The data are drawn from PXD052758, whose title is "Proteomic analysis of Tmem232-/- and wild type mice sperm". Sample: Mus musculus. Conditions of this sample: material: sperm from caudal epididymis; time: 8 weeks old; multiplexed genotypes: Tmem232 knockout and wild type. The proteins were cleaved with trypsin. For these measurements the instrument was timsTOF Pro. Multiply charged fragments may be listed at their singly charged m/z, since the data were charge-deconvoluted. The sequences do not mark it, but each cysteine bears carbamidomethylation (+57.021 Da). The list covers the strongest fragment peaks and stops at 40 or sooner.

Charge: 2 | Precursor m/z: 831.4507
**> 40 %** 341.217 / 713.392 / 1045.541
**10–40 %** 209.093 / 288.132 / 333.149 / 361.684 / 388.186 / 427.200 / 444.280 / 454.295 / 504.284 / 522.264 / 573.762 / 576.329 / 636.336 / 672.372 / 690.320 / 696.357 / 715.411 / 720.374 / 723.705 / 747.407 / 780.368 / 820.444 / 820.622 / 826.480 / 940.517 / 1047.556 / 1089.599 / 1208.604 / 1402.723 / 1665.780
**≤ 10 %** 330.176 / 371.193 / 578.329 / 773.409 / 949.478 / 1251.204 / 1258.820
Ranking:
* VIQLYPEFPMPISK (0.90)
Formula: C80H124N16O20S; Monoisotopic mass: 1660.8899 Da; Mass error: -1.8 ppm; Cleavages seen: 5 of 13; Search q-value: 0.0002; Order not fixed by the main ion series: V1-Q3, P6-F8, P9-M10, P11-K14
Fragment annotation:
- y4+, 444.28
- y6+ +PM, 672.37
- y9+ +PEF, 1045.54
- y10+ +Y, 1208.60
- b3+ +VIQ, 341.22
- b4+ +L, 454.30
- y13-NH3++, 773.41